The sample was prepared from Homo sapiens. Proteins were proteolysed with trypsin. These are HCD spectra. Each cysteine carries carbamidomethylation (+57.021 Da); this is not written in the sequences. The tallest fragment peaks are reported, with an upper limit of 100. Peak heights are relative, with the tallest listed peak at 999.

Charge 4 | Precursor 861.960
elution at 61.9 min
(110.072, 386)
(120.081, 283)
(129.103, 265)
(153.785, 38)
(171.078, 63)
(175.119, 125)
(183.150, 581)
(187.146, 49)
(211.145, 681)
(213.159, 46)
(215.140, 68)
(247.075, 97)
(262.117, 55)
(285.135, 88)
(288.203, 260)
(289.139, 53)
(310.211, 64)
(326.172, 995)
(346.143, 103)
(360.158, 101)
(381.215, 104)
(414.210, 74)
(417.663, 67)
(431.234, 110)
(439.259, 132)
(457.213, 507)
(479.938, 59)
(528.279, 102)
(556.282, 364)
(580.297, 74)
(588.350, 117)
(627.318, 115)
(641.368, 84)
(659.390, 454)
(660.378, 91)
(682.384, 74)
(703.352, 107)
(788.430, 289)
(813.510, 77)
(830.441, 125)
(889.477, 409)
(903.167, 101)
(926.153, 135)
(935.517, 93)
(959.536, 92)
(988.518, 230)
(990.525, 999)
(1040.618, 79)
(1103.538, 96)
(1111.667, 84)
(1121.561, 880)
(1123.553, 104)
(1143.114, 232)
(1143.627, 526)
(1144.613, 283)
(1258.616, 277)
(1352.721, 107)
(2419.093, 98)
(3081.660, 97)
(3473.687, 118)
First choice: IPLDMVAGFNTPLVKTIVEFHMTTEAQATIR as its M+1 isotope (confidence 0.90)
Modifications: none
Calculated mass: 3442.7993 Da
Backbone bonds with an ion: 15 of 30
Precursor neutral mass: 3443.811 Da (M+1 peak)
Identified fragments: 110.072 [Imm-H], 120.081 [Imm-F], 175.119 [y1], 183.150 [a2], 187.146 [int TI-CO], 211.145 [b2], 213.159 [int LV], 215.140 [int TI], 247.075 [int DM], 262.117 [int FN], 285.135 [int FH], 288.203 [y2], 326.172 [int PLD], 346.143 [int DMV], 360.158 [int LDM], 439.259 [b4], 457.213 [int PLDM], 556.282 [int PLDMV], 588.350 [y5], 627.318 [int PLDMVA], 641.368 [y6-H2O], 659.390 [y6], 703.352 [y12^2], 788.430 [y7], 889.477 [y8], 988.518 [y17^2], 990.525 [y9], 1103.538 [y10-H2O], 1121.561 [y10], 1143.114 [y20^2], 1258.616 [y11], 1352.721 [y24^2]